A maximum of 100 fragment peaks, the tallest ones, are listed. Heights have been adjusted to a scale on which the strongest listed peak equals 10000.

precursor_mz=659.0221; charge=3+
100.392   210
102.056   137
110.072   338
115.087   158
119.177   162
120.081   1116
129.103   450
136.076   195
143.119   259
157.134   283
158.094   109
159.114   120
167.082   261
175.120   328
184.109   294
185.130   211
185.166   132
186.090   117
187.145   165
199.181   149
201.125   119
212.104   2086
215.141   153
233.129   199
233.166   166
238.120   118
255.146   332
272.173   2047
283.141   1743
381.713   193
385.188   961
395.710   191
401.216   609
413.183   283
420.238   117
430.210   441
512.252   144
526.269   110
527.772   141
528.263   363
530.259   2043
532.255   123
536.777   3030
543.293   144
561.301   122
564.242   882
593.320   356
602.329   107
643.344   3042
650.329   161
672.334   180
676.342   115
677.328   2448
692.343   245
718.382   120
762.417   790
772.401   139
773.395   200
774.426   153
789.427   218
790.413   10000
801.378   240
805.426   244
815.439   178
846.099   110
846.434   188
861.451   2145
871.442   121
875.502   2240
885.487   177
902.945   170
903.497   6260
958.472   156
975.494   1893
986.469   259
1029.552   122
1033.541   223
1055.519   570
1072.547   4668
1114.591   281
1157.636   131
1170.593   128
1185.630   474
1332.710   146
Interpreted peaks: 175.120: y(1) +R; 272.173: y(2) +P; 401.216: y(3) +E; 530.259: y(4) +E; 643.344: y(5) +L; 861.451: y(7) +AF; 975.494: y(8) +N; 1072.547: y(9) +P; 536.777: y(9)^2; 564.242: b(4); 677.328: b(5) +L; 790.413: b(6) +L; 395.710: b(6)^2; 903.497: b(7) +I; 1114.591: b(9) +PN; 1185.630: b(10) +A; 593.320: b(10)^2; 1332.710: b(11) +F; 158.094: y(1)-NH3; 255.146: y(2)-NH3; 512.252: y(4)-H2O; 958.472: y(8)-NH3; 1055.519: y(9)-NH3; 527.772: y(9)-H2O^2; 528.263: y(9)-NH3^2; 772.401: b(6)-H2O; 885.487: b(7)-H2O; 102.056: a(1); 762.417: a(6); 875.502: a(7); 1157.636: a(10); 184.109: internal PN-CO; 186.090: internal NA; 212.104: internal PN; 283.141: internal PNA; 430.210: internal PNAF; 543.293: internal PNAFL; 672.334: internal PNAFLE; 120.081: imm. F; 136.076: imm. Y
ID: ERYDLLIPNAFLEEPR [99%]
Calculated monoisotopic mass: 1974.0211 Da | Backbone bonds with an ion: 12 of 15 | Source protein: Molybdopterin molybdenumtransferase (moeA, Q726W6) | Location: 593-608 | Species: Nitratidesulfovibrio vulgaris | Residues the ladder does not order: E1-D4

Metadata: The study covers Nitratidesulfovibrio vulgaris str. Hildenborough and Methanococcus maripaludis S2. Peptides were generated by digestion with trypsin. The measurements used Orbitrap Exploris 480 as the mass spectrometer and HCD for fragmentation.